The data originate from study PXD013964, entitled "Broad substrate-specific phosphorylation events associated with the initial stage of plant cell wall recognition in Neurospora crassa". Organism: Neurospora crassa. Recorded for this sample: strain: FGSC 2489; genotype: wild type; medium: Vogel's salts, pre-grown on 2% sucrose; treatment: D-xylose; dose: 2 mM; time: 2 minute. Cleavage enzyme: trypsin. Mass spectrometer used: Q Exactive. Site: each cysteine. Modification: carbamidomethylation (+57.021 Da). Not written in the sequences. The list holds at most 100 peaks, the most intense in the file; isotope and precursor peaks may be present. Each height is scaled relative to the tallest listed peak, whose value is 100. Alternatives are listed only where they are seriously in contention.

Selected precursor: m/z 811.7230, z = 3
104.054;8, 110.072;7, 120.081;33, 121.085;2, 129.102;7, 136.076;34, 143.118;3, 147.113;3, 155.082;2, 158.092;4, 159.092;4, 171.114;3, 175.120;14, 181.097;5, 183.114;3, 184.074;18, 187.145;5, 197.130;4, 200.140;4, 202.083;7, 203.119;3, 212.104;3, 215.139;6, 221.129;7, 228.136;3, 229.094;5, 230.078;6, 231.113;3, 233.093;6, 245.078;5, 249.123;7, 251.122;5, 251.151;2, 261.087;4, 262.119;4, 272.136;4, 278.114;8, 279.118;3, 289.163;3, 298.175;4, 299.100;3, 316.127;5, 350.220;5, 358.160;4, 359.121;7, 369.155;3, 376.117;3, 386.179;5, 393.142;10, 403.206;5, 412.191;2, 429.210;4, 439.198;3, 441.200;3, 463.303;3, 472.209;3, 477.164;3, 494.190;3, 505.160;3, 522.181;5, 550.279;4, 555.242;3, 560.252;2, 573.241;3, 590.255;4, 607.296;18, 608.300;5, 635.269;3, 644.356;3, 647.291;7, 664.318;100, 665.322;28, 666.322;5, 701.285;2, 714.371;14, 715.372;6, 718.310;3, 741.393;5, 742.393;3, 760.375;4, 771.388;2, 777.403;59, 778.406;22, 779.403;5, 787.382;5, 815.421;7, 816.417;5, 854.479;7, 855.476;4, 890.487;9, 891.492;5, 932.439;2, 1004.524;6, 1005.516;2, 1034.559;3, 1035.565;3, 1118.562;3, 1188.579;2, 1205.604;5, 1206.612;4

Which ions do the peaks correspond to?
104.054 immonium M, 120.081 immonium F, 121.085 immonium F isotope, 136.076 immonium Y, 143.118 int(IG-CO), 158.092 y1-NH3, 171.114 int(IG), 175.120 y1, 184.074 int(SN-H2O), 187.145 int(LT-CO), 197.130 int(LT-H2O), 200.140 int(NL-CO), 202.083 int(SN), 215.139 int(LT), 221.129 int(TF-CO), 228.136 int(NL), 229.094 int(NN), 230.078 int(ND), 231.113 int(TF-H2O), 245.078 int(DE), 249.123 int(TF), 251.122 int(FM-CO), 261.087 b2-NH3, 262.119 int(FN), 272.136 y2-NH3, 278.114 b2, 279.118 int(FM), 289.163 y2, 316.127 int(SNN), 358.160 int(DEL), 359.121 int(NDE), 376.117 b3-NH3, 386.179 y3-NH3, 393.142 b3, 403.206 y3, 429.210 int(SNNL), 494.190 a4, 505.160 b4-NH3, 522.181 b4, 550.279 y4, 607.296 y5, 608.300 y5 isotope, 635.269 b5, 647.291 y6-NH3, 664.318 y6, 665.322 y6 isotope, 666.322 y6 2nd isotope, 718.310 b6-H2O, 760.375 y7-NH3, 777.403 y7, 778.406 y7 isotope, 779.403 y7 2nd isotope, 890.487 y8, 891.492 y8 isotope, 932.439 b8-H2O, 1004.524 y9, 1188.579 y11-NH3, 1205.604 y11, 1206.612 y11 isotope

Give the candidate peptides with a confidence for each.
YNDELTLTFMSNNLIGGFNNR - 0.99

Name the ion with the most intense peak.
Peak at m/z 664.318, assigned y6: the last 6 residues (GGFNNR), charge 1+.